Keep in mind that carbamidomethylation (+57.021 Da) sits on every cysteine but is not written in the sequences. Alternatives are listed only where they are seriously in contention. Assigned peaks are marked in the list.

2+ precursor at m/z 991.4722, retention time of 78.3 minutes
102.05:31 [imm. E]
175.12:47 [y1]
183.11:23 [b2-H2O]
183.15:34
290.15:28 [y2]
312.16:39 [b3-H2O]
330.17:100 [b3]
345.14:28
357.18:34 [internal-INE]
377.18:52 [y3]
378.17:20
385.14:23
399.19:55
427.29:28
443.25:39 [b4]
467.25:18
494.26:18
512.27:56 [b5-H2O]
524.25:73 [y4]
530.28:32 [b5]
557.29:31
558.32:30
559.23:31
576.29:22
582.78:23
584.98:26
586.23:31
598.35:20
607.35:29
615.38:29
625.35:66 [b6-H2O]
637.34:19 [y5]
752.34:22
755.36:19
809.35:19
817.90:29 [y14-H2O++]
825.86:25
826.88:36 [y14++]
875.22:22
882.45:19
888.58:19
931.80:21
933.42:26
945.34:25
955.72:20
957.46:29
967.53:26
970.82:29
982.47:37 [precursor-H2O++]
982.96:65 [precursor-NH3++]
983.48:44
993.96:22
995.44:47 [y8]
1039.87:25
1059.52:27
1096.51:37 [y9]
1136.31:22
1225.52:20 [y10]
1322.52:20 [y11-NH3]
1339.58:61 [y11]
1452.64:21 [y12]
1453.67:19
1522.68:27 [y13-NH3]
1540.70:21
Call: LSELSINETENDLFSDR
Posterior probability: 99%
Competing matches: -
Molecular formula: C83H132N22O34
Theoretical neutral mass: 1980.9276 Da
Precursor mass error: +1.1 ppm
Intensity explained: 51%
From protein: Gas vesicle protein F (gvpF, Q02231)
Residues: 139-155
Protein's organism: Haloferax mediterranei
Residues whose order the peaks leave open: L1-E3, E10-D12

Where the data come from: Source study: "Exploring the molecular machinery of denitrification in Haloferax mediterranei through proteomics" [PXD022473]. Derived from Haloferax mediterranei ATCC 33500. Sample details: strain: R-4 (ATCC 33500); material: membrane fraction (detergent micelles); genotype: wild type; treatment: anaerobic with 50 mM nitrate (denitrifying); time: 6 days anaerobic incubation; medium: 20% salt water with 0.5% yeast extract; extract: Triton X-100 solubilised membrane proteins; method: reversed-phase peptide LC, positive ESI QTOF, Auto MS/MS. Proteolysis: trypsin. Precursor fragmentation: CID.